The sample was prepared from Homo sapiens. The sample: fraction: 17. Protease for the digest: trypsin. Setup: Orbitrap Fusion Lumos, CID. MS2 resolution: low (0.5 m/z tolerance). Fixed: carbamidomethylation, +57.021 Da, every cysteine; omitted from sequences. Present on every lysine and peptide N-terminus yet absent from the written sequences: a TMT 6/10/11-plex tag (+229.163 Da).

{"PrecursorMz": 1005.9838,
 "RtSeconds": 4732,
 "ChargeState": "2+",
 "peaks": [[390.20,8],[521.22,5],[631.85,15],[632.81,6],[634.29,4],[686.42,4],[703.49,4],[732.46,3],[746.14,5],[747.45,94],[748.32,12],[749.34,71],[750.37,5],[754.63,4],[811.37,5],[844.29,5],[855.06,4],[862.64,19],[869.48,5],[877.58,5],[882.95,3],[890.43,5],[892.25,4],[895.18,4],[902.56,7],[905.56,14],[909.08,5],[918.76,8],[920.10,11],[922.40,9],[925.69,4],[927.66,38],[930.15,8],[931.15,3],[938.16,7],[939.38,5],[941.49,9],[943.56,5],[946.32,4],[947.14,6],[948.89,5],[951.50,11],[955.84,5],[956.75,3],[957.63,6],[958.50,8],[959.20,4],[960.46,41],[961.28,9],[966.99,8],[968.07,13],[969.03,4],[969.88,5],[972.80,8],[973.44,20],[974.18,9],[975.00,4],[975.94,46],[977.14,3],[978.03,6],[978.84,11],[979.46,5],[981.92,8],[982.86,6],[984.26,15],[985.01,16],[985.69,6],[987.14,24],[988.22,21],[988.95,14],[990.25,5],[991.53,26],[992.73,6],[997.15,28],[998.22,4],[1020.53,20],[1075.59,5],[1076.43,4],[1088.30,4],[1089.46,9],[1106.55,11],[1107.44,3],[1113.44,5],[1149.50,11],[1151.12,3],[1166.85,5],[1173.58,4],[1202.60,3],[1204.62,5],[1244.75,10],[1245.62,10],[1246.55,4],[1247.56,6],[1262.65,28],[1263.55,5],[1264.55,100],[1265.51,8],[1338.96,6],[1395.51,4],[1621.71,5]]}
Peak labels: [(747.45, "y7"), (991.53, "y9"), (1106.55, "y10"), (1262.65, "y11"), (631.85, "y11²⁺"), (521.22, "b2"), (634.29, "b3"), (749.34, "b4"), (905.56, "b5"), (1020.53, "b6"), (1149.50, "b7"), (1264.55, "b8"), (973.44, "y9-H2O"), (1089.46, "y10-NH3"), (1247.56, "b8-NH3"), (877.58, "a5"), (997.15, "parent-H2O²⁺"), (748.32, "y7 M+1"), (750.37, "b4 M+1"), (992.73, "y9 M+1"), (1107.44, "y10 M+1"), (1263.55, "y11 M+1"), (1265.51, "b8 M+1")]
Proposed sequence: CMLDRDEDMLITGGR (confidence 99%)
Modified residues: only the fixed ones
Molecular formula: C78[13C]4H140N23[15N]O28S3
Calculated monoisotopic mass: 2009.9536 Da
Precursor mass error: -0.3 ppm
Cleavages seen: 7 of 14